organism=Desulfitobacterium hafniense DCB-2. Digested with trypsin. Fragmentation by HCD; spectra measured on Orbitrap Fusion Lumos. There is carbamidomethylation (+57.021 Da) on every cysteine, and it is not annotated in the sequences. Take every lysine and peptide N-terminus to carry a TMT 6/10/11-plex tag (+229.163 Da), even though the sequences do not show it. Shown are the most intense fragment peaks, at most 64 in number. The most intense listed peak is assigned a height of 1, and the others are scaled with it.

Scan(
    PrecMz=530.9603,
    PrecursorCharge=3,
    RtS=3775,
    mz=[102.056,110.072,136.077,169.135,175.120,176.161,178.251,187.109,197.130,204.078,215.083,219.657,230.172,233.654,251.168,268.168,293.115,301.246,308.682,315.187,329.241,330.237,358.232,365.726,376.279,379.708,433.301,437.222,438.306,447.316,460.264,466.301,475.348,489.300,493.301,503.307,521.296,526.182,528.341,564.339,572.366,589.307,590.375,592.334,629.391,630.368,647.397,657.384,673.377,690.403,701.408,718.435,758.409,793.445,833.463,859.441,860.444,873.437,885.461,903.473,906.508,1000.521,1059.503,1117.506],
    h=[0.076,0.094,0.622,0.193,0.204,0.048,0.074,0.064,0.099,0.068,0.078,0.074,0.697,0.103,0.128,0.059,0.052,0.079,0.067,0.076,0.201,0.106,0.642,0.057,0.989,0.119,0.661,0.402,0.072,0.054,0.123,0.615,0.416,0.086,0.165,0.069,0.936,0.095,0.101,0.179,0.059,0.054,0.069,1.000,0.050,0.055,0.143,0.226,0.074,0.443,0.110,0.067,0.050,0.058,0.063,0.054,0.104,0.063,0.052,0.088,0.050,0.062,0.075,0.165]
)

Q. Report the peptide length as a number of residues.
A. It has 10 residues.

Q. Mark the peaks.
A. {"376.28": "y1 +K", "433.30": "y2 +G", "647.40": "y4 +DV", "718.44": "y5 +A", "833.46": "y6 +D", "329.24": "b1 +V", "466.30": "b2 +H", "233.65": "b2^2", "315.19": "b3^2 +Y", "758.41": "b4 +E", "379.71": "b4^2", "873.44": "b5 +D", "437.22": "b5^2", "1059.50": "b7 +AD", "629.39": "y4-H2O", "630.37": "y4-NH3", "701.41": "y5-NH3", "301.25": "a1", "438.31": "a2", "102.06": "imm(E)", "110.07": "imm(H)", "136.08": "imm(Y)", "230.17": "intact tag"}

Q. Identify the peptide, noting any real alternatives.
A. VHYEDADVGK (almost certain)